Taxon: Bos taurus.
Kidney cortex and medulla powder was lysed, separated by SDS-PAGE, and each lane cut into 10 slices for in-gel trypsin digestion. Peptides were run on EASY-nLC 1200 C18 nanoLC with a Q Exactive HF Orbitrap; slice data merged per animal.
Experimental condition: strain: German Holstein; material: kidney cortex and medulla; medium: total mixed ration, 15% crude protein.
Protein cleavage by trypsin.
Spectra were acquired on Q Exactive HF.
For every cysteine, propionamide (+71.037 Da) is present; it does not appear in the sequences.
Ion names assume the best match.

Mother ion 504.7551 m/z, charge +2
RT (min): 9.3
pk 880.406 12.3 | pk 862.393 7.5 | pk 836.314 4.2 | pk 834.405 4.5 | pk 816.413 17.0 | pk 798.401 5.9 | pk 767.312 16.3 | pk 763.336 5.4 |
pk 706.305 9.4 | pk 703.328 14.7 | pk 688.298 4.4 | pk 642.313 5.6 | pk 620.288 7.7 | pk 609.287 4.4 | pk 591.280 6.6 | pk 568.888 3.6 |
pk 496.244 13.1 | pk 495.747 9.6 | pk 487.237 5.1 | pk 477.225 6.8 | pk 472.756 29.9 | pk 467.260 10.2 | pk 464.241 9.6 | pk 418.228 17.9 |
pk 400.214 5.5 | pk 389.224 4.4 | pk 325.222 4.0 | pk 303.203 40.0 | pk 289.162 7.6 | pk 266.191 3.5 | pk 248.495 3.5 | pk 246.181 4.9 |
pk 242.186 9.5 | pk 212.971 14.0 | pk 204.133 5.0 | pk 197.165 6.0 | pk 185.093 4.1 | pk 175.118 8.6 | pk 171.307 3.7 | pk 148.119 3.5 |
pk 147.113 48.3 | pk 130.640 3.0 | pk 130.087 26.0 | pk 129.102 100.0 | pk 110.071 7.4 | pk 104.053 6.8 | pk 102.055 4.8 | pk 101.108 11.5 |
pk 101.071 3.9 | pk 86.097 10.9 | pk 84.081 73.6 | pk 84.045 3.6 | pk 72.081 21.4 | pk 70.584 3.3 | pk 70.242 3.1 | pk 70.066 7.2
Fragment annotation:
129.102,y1-H2O
84.081,imm(K-NH3)
147.113,y1
303.203,y3
472.756,precursor-CH4SO(2+)
130.087,y1-NH3
72.081,imm(V)
418.228,y4
816.413,y8-CH4SO
703.328,y7-CH4SO
496.244,precursor-NH3(2+)
880.406,y8
101.108,a1
86.097,imm(L/I)
495.747,precursor-H2O(2+)
242.186,b2
706.305,b6
620.288,y6
862.393,b8
104.053,imm(M)
591.280,b5
798.401,b8-CH4SO
642.313,b6-CH4SO
763.336,b7
246.181,y2
834.405,a8
389.224,b3
688.298,b6-H2O
325.222,b3-CH4SO
Peptide: KLM(+15.99)SDN(+0.98)GVK
Certainty: 0.99
Also possible: none in contention
Modifications: oxidation on M3 and deamidation on N6
Chemical formula: C41H73N11O16S
Monoisotopic mass: 1007.4957 Da
Share of listed intensity explained: 77%
Measured neutral mass: 1007.496 Da